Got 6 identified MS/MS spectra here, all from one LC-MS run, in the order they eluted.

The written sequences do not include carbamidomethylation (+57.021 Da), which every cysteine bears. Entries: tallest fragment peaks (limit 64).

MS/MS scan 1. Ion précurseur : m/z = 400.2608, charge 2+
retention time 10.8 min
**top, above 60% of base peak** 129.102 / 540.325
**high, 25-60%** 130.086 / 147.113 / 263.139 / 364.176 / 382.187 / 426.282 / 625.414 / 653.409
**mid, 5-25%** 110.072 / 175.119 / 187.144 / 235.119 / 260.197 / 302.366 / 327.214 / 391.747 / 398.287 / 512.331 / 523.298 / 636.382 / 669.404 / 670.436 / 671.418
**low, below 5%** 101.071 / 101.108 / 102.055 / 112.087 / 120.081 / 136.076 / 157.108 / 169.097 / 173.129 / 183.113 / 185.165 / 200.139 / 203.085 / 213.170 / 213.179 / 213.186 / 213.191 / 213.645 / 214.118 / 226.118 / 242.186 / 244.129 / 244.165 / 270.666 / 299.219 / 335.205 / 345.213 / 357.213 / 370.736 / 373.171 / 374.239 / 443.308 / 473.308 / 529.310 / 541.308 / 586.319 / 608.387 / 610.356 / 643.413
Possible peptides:
- RAVVNLK [99%]
Ions assigned: 147.113 -> y1 +K, 260.197 -> y2 +L, 374.239 -> y3 +N, 473.308 -> y4 +V, 643.413 -> y6 +AV, 327.214 -> b3 +RAV, 426.282 -> b4 +V, 213.645 -> b4²⁺, 540.325 -> b5 +N, 270.666 -> b5²⁺, 653.409 -> b6 +L, 129.102 -> y1-H2O, 130.086 -> y1-NH3, 242.186 -> y2-H2O, 357.213 -> y3-NH3, 523.298 -> b5-NH3, 636.382 -> b6-NH3, 299.219 -> a3, 398.287 -> a4, 512.331 -> a5, 625.414 -> a6, 391.747 -> p-NH3²⁺, 214.118 -> VN internal, 101.108 -> imm(K), 112.087 -> imm(R-NH3)

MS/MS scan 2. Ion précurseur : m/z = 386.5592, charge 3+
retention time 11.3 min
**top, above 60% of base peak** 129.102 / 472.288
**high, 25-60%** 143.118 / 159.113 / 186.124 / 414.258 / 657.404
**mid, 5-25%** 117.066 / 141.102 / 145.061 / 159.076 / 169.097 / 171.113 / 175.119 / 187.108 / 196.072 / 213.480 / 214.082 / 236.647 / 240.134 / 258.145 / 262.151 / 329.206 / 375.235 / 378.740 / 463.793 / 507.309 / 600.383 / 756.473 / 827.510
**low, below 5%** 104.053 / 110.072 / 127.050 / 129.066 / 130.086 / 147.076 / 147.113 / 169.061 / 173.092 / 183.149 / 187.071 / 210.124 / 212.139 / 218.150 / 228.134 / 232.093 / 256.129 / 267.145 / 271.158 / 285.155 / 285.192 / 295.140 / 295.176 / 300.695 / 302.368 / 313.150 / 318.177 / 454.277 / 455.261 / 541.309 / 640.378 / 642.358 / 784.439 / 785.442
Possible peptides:
- GSSVAVGKPISR [99%]
Ions assigned: 175.119 -> y1 +R, 262.151 -> y2 +S, 375.235 -> y3 +I, 472.288 -> y4 +P, 236.647 -> y4²⁺, 600.383 -> y5 +K, 300.695 -> y5²⁺, 657.404 -> y6 +G, 329.206 -> y6²⁺, 756.473 -> y7 +V, 378.740 -> y7²⁺, 827.510 -> y8 +A, 414.258 -> y8²⁺, 463.793 -> y9²⁺ +V, 507.309 -> y10²⁺ +S, 145.061 -> b2 +GS, 232.093 -> b3 +S, 454.277 -> y4-H2O, 455.261 -> y4-NH3, 228.134 -> y4-NH3²⁺, 640.378 -> y6-NH3, 127.050 -> b2-H2O, 214.082 -> b3-H2O, 313.150 -> b4-H2O, 117.066 -> a2, 143.118 -> VA-CO internal, 159.113 -> SV-CO internal, 169.097 -> SV-H2O internal, 171.113 -> VA internal, 186.124 -> GK internal, 187.108 -> SV internal, 240.134 -> SVA-H2O internal, 258.145 -> SVA internal, 285.192 -> VGK internal

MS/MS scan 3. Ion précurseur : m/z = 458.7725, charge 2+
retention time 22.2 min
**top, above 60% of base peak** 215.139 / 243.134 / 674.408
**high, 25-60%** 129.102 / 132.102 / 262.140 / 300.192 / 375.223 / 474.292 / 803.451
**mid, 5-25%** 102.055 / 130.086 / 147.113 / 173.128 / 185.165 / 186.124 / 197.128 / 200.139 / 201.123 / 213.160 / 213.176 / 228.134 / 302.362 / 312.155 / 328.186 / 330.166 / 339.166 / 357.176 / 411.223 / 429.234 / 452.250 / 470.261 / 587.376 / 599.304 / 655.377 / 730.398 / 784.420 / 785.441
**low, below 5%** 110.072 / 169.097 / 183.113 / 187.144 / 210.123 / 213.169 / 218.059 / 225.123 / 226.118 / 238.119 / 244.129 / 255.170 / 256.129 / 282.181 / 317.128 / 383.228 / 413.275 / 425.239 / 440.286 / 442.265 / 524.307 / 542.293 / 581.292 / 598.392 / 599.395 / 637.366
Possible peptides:
- LESIVIDK [99%]
Ions assigned: 147.113 -> y1 +K, 262.140 -> y2 +D, 375.223 -> y3 +I, 474.292 -> y4 +V, 587.376 -> y5 +I, 674.408 -> y6 +S, 803.451 -> y7 +E, 243.134 -> b2 +LE, 330.166 -> b3 +S, 129.102 -> y1-H2O, 130.086 -> y1-NH3, 244.129 -> y2-H2O, 785.441 -> y7-H2O, 225.123 -> b2-H2O, 312.155 -> b3-H2O, 425.239 -> b4-H2O, 524.307 -> b5-H2O, 215.139 -> a2, 173.128 -> SI-CO internal, 183.113 -> SI-H2O internal, 185.165 -> IV-CO internal, 201.123 -> SI internal, 213.160 -> IV internal, 282.181 -> SIV-H2O internal, 300.192 -> SIV internal, 328.186 -> VID internal, 413.275 -> SIVI internal, 429.234 -> ESIV internal, 102.055 -> imm(E)

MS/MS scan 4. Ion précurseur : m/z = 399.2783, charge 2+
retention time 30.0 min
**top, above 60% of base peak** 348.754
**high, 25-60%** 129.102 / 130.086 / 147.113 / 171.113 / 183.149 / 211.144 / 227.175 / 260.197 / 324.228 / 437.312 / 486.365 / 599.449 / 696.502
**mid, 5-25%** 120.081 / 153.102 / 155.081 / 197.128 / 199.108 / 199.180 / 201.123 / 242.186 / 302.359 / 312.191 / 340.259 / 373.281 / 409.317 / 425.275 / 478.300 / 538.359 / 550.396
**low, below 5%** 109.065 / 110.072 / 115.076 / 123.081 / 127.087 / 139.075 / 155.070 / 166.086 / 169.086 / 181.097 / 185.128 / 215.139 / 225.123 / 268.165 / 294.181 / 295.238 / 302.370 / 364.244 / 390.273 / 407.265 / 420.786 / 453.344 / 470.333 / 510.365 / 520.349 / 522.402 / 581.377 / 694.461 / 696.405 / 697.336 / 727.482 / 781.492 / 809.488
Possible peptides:
- TPILILK [95%]
Ions assigned: 147.113 -> y1 +K, 260.197 -> y2 +L, 373.281 -> y3 +I, 486.365 -> y4 +L, 599.449 -> y5 +I, 696.502 -> y6 +P, 348.754 -> y6²⁺, 199.108 -> b2 +TP, 312.191 -> b3 +I, 425.275 -> b4 +L, 538.359 -> b5 +I, 129.102 -> y1-H2O, 130.086 -> y1-NH3, 242.186 -> y2-H2O, 181.097 -> b2-H2O, 294.181 -> b3-H2O, 407.265 -> b4-H2O, 520.349 -> b5-H2O, 171.113 -> a2, 510.365 -> a5, 390.273 -> p-H2O²⁺, 183.149 -> PI-CO internal, 199.180 -> IL-CO internal, 211.144 -> PI internal, 227.175 -> IL internal, 324.228 -> PIL internal, 340.259 -> ILI internal, 437.312 -> PILI internal, 453.344 -> ILIL internal, 550.396 -> PILIL internal

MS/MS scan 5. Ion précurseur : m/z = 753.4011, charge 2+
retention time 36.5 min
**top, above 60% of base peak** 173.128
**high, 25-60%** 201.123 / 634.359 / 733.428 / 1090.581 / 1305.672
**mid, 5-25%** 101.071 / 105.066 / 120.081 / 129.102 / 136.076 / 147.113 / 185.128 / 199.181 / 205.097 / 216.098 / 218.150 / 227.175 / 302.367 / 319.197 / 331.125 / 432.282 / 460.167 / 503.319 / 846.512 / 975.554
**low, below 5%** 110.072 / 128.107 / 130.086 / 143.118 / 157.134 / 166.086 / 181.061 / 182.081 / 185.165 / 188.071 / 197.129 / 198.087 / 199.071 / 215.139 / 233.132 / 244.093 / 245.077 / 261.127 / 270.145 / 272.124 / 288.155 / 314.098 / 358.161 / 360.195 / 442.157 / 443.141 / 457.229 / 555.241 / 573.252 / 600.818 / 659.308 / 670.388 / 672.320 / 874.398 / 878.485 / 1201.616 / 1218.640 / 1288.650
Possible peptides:
- TVSQDELVMAITAK [99%]
Ions assigned: 147.113 -> y1 +K, 218.150 -> y2 +A, 319.197 -> y3 +T, 432.282 -> y4 +I, 503.319 -> y5 +A, 634.359 -> y6 +M, 733.428 -> y7 +V, 846.512 -> y8 +L, 975.554 -> y9 +E, 1090.581 -> y10 +D, 1218.640 -> y11 +Q, 1305.672 -> y12 +S, 201.123 -> b2 +TV, 288.155 -> b3 +S, 1288.650 -> b12, 129.102 -> y1-H2O, 130.086 -> y1-NH3, 1201.616 -> y11-NH3, 600.818 -> y11-H2O²⁺, 270.145 -> b3-H2O, 173.128 -> a2, 157.134 -> AI-CO internal, 185.128 -> AI internal, 197.129 -> IT-H2O internal, 198.087 -> SQ-H2O internal, 215.139 -> IT internal, 216.098 -> SQ internal, 244.093 -> QD internal, 245.077 -> DE internal, 331.125 -> SQD internal, 358.161 -> DEL internal, 457.229 -> DELV internal, 460.167 -> SQDE internal, 101.071 -> imm(Q)

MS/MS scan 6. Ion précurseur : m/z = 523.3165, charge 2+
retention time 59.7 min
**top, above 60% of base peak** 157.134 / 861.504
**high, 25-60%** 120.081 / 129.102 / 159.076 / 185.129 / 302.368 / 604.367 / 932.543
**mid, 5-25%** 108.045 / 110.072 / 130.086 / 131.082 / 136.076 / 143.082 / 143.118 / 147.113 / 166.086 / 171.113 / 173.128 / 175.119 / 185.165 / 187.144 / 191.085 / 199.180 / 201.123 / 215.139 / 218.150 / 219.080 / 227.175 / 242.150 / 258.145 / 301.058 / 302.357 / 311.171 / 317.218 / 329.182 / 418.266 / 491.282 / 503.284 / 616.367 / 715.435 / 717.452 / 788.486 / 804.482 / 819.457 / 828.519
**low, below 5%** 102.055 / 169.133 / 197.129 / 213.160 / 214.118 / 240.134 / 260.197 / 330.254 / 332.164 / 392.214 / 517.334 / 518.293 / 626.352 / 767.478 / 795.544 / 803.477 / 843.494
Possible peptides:
- LAGSISVTVAK [99%]
Ions assigned: 147.113 -> y1 +K, 218.150 -> y2 +A, 317.218 -> y3 +V, 418.266 -> y4 +T, 517.334 -> y5 +V, 604.367 -> y6 +S, 717.452 -> y7 +I, 804.482 -> y8 +S, 861.504 -> y9 +G, 932.543 -> y10 +A, 185.129 -> b2 +LA, 242.150 -> b3 +G, 329.182 -> b4 +S, 129.102 -> y1-H2O, 130.086 -> y1-NH3, 201.123 -> y2-NH3, 843.494 -> y9-H2O, 311.171 -> b4-H2O, 157.134 -> a2, 143.118 -> VA-CO internal, 171.113 -> VA internal, 240.134 -> GSI-H2O internal, 258.145 -> GSI internal

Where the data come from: Material from Legionella pneumophila was analysed. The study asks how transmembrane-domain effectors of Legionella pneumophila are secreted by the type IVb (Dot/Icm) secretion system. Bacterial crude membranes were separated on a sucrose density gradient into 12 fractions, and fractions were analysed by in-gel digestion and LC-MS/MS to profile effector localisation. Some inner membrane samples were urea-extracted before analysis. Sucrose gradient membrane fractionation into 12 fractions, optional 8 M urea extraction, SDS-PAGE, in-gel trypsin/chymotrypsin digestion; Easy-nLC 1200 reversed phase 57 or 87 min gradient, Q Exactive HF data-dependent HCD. Proteins were proteolysed with trypsin. Method used for fragmentation: HCD.